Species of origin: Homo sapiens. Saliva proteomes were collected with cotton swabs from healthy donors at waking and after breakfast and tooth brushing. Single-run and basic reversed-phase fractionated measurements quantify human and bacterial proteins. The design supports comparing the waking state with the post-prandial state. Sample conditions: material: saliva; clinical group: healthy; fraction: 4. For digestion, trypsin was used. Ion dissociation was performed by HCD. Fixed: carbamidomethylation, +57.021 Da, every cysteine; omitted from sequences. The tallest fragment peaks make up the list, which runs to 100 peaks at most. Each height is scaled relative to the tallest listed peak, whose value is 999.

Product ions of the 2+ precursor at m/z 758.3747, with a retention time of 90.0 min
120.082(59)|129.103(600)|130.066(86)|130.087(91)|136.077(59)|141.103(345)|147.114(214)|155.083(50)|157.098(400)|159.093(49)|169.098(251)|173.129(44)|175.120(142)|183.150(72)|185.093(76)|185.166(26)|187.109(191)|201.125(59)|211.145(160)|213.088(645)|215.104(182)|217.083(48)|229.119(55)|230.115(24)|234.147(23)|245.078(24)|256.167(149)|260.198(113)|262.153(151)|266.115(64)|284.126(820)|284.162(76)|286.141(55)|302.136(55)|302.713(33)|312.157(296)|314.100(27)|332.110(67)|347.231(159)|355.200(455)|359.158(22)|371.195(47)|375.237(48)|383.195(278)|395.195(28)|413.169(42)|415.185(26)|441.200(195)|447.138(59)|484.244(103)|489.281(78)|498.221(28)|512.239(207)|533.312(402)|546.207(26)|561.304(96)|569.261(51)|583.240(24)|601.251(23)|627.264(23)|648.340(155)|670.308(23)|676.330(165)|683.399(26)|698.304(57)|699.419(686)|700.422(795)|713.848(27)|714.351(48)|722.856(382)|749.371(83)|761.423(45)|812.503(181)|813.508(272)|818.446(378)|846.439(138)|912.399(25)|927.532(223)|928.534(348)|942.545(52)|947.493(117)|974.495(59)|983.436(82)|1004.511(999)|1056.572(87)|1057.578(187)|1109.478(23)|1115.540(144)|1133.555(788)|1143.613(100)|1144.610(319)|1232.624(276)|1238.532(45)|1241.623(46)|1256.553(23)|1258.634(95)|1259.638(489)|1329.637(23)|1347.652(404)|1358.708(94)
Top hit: APDVEGQ[Deamidated]GLDWSLK (very strong)
Chemical formula: C67H102N16O24
Precursor mass error: +6.3 ppm
Matched intensity: 60%
Cleavages seen: 13 of 13
Neutral mass: 1514.735 Da
Ion assignments: {"y_1-H2O": 129.103, "y_1-NH3": 130.087, "a_2": 141.103, "y_1": 147.114, "W immonium": 159.093, "b_2": 169.098, "int SL-CO": 173.129, "int PD-CO": 185.093, "int DV-CO": 187.109, "int SL": 201.125, "int PD": 213.088, "int DV": 215.104, "int VE": 229.119, "y_2": 260.198, "b_3-H2O": 266.115, "b_3": 284.126, "int VEG": 286.141, "int PDV": 312.157, "y_3": 347.231, "a_4": 355.200, "b_4": 383.195, "int VEGQ[Deamidated]": 415.185, "int PDVE": 441.200, "a_5": 484.244, "int PDVEG": 498.221, "b_5": 512.239, "y_4": 533.312, "b_6": 569.261, "int PDVEGQ[Deamidated]": 627.264, "y_5": 648.340, "a_7": 670.308, "b_7": 698.304, "y_13-H2O^2": 713.848, "y_13^2": 722.856, "precursor-H2O^2": 749.371, "y_6": 761.423, "y_7": 818.446, "y_8": 947.493, "b_10": 983.436, "y_9": 1004.511, "y_10-H2O": 1115.540, "y_10": 1133.555, "y_11": 1232.624, "b_12-H2O": 1238.532, "b_12": 1256.553, "y_12-H2O": 1329.637, "y_12": 1347.652}